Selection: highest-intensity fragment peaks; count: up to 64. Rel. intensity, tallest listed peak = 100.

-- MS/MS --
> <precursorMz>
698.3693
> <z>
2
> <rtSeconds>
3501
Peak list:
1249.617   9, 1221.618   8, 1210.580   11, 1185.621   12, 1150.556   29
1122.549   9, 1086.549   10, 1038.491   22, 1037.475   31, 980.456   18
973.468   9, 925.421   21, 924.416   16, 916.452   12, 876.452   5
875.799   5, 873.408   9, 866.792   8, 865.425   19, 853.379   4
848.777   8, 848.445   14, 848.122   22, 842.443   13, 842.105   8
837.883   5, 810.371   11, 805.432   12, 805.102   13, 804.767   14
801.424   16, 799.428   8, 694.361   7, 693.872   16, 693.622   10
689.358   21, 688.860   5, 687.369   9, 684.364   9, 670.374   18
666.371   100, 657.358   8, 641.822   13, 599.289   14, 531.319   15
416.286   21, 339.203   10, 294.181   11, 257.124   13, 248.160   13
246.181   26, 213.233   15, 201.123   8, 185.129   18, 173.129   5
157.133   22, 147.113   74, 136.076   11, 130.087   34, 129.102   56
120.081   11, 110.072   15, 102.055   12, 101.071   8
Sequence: RFSM[Oxidation]VIDN[Deamidated]GIVK, 70% / another sequence or form, 30%
What each peak is:
- parent-CH4SO++, 666.371
- y1, 147.113
- y1-H2O, 129.102
- y1-NH3, 130.087
- b9, 1037.475
- b10, 1150.556
- y2, 246.181
- parent-H2O++, 689.358
- y4, 416.286
- b7, 865.425
- b8, 980.456
- b7-CH4SO, 801.424
- y5, 531.319
- b8-CH4SO, 916.452
- b11-CH4SO, 1185.621
- immonium F, 120.081
- b11, 1249.617
- b9-CH4SO, 973.468
- y11-H2O, 1221.618

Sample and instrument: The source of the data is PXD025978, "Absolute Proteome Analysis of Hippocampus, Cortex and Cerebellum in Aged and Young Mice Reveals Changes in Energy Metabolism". The sample derives from Mus musculus. Sample conditions: strain: C57BL/10J; extract: SDS lysate, MED FASP LysC and trypsin digest. The peptides come from proteins digested with trypsin. Tandem mass spectra were obtained on Q Exactive HF by means of HCD fragmentation.